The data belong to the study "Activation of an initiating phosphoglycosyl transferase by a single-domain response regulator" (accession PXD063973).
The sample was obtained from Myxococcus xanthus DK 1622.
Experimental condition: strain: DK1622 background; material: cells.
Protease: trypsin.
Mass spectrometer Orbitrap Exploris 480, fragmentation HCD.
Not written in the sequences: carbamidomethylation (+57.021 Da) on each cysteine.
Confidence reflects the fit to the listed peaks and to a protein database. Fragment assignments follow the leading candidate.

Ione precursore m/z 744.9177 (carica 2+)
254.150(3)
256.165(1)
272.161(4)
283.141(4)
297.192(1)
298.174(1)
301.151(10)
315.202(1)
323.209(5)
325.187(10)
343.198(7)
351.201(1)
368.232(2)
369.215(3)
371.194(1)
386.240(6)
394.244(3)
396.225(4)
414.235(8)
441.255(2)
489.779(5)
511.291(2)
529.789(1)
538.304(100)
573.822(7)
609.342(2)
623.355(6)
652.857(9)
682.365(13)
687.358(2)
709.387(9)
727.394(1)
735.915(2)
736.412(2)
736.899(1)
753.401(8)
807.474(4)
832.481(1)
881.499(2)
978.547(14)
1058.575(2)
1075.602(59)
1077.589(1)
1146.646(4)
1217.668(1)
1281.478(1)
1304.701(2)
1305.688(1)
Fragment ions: y(7) at 682.365, y(8) at 753.401, y(9) at 881.499, y(9)^2 at 441.255, y(10) at 978.547, y(10)^2 at 489.779, y(11) at 1075.602, y(11)^2 at 538.304, y(12) at 1146.646, y(12)^2 at 573.822, y(13) at 1217.668, y(13)^2 at 609.342, y(14) at 1304.701, y(14)^2 at 652.857, b(3) at 272.161, b(4) at 343.198, b(5) at 414.235, b(6) at 511.291, b(9) at 807.474, b(13)^2 at 623.355, y(11)-NH3 at 1058.575, y(11)-NH3^2 at 529.789, b(3)-H2O at 254.150, b(4)-H2O at 325.187, b(5)-H2O at 396.225, a(4) at 315.202, a(5) at 386.240, precursor-H2O^2 at 735.915, precursor-NH3^2 at 736.412, int(PAN) at 283.141, int(PKA) at 297.192, int(PPK) at 323.209, int(KAPA) at 368.232, int(APPK) at 394.244
Top candidate: ALSAAPPKAPANRPGA [confident, 99%]
Molecular formula: C65H109N21O19 | Calculated mass: 1487.8209 Da | Mass error: -0.0 ppm | Explained intensity: 89% | Backbone bonds with an ion: 9 of 15 | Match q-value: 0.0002